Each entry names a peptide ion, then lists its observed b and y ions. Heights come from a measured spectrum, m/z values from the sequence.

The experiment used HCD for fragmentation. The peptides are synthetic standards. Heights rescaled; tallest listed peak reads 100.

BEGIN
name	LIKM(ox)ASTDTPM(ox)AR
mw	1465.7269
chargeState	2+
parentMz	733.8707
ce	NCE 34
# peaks
175.119   10% y1+, 227.175   16% b2+, 246.156   6% y2+
355.270   13% b3+, 490.244   25% y4+, 502.306   18% b4+
573.343   9% b5+, 591.292   60% y5+, 620.787   100% y11++
660.375   3% b6+, 677.329   13% y12++, 706.319   16% y6+
807.367   24% y7+, 876.450   6% b8+, 894.399   49% y8+
965.436   69% y9+, 977.497   1% b9+, 1112.471   40% y10+
1240.566   9% y11+
END

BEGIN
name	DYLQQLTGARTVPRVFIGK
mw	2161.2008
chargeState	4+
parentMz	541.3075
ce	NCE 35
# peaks
147.113   24% y1+, 204.134   17% y2+, 279.098   100% b2+
317.218   2% y3+, 392.182   13% b3+, 408.758   2% y7++
434.266   9% y12+++, 467.949   15% y13+++, 505.644   33% y14+++
548.330   37% y15+++, 591.016   26% y16+++, 628.711   28% y17+++
650.896   11% y12++, 701.420   30% y13++, 757.962   43% y14++
816.509   4% y7+, 821.991   63% y15++, 886.021   13% y16++
END

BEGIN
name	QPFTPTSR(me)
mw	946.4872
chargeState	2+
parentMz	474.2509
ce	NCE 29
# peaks
189.135   3% y1+, 237.637   5% y4++, 276.167   1% y2+
288.161   1% y5++, 377.214   2% y3+, 474.267   100% y4+
575.315   7% y5+, 722.383   19% y6+
END

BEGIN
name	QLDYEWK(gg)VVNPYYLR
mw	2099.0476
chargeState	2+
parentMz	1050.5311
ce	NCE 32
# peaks
175.119   16% y1+, 242.150   8% b2+, 288.203   9% y2+
357.177   18% b3+, 451.266   11% y3+, 520.240   6% b4+
649.283   9% b5+, 711.382   76% y5+, 726.393   6% y10++
825.425   72% y6+, 835.362   6% b6+, 924.494   79% y7+
1023.562   100% y8+, 1077.500   5% b7+, 1265.700   72% y9+
1451.779   57% y10+, 1580.822   20% y11+, 1743.885   8% y12+
1858.912   6% y13+
END

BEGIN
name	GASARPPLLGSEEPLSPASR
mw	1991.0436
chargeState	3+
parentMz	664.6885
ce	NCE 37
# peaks
129.066   3% b2+, 175.119   7% y1+, 215.624   3% y4++
216.098   2% b3+, 262.151   2% y2+, 270.648   2% b6++
319.174   3% b7++, 333.188   2% y3+, 364.208   8% y7++
375.716   2% b8++, 430.241   27% y4+, 432.259   3% b9++
443.236   19% b5+, 460.769   5% b10++, 504.285   3% b11++
517.273   33% y5+, 540.289   1% b6+, 568.807   1% b12++
630.357   16% y6+, 633.328   1% b13++, 727.410   100% y7+
750.426   24% b8+, 775.415   1% y15++, 856.452   12% y8+
863.510   15% b9+, 920.531   10% b10+, 932.500   4% y18++
985.495   5% y9+, 1007.563   5% b11+, 1072.527   2% y10+
1129.548   6% y11+, 1136.606   9% b12+, 1242.632   1% y12+
1265.648   9% b13+
END

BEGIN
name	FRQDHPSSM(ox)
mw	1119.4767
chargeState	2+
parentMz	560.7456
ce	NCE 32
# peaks
166.053   30% y1+, 253.085   18% y2+, 340.117   6% y3+
342.664   10% b5++, 391.191   4% b6++, 434.707   21% b7++
437.170   46% y4+, 478.223   10% b8++, 547.262   32% b4+
684.321   100% b5+, 868.406   4% b7+
END